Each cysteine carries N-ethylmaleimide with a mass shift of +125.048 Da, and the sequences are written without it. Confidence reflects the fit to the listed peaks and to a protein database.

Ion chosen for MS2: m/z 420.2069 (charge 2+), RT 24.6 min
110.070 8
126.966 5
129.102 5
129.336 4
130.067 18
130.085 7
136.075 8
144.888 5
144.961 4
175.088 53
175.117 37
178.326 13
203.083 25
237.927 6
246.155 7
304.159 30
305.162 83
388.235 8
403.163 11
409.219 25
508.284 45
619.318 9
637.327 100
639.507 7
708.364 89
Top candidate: MAEVYAR (confident)
Mods: none; Precursor error: -1.8 ppm; Matched intensity: 65%; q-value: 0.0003; Observed mass: 838.399 Da
Annotation: {"175.117": "y1", "246.155": "y2", "409.219": "y3", "508.284": "y4", "637.327": "y5", "708.364": "y6", "203.083": "b2", "619.318": "y5-H2O", "175.088": "a2", "136.075": "imm Y"}

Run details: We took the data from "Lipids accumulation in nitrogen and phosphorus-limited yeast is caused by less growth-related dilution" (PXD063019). Species in the dataset: Yarrowia lipolytica and Rhodotorula toruloides. Sample conditions: strain: IFO0880; material: cells; method: label-free data-dependent acquisition, Orbitrap Fusion Lumos. Proteins were cut into peptides with trypsin. Fragmented using HCD.